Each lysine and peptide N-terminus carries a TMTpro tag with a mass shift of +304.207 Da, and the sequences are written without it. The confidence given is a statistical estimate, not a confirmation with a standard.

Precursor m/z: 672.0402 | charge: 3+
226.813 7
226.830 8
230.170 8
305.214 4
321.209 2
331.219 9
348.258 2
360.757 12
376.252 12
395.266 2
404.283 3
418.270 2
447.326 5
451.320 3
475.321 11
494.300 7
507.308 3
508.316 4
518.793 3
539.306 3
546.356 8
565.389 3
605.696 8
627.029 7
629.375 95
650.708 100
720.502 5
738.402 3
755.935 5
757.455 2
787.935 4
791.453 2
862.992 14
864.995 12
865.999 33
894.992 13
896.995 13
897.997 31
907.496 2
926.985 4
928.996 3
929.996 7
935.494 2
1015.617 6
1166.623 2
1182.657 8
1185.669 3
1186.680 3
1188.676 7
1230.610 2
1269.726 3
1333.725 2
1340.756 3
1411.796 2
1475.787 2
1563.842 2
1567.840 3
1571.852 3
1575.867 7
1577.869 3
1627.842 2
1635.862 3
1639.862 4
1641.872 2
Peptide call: AVAAGM[Oxidation]NPM[Oxidation]DLKR
Conf.: 0.90
Also possible: none
Formula: C73[13C]14H150N20[15N]4O25S2 | Share of listed intensity explained: 33% | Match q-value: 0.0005 | Measured neutral mass: 2013.099 Da | Order taken from the database: A4-N7, P8-M9, L11-R13
What each peak is:
mz,ion
650.708,p-CH4SO+++
376.252,b1
360.757,y3++
475.321,b2
546.356,b3
1015.617,y6-CH4SO
720.502,y3
447.326,a2
305.214,whole tag
907.496,a7
757.455,b6-CH4SO
935.494,b7
348.258,a1
1475.787,y11-CH4SO
1230.610,b10-CH4SO
418.270,y4++
1333.725,y9-CH4SO

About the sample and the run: Proteins were proteolysed with trypsin. Instrument for these spectra: Orbitrap Fusion Lumos.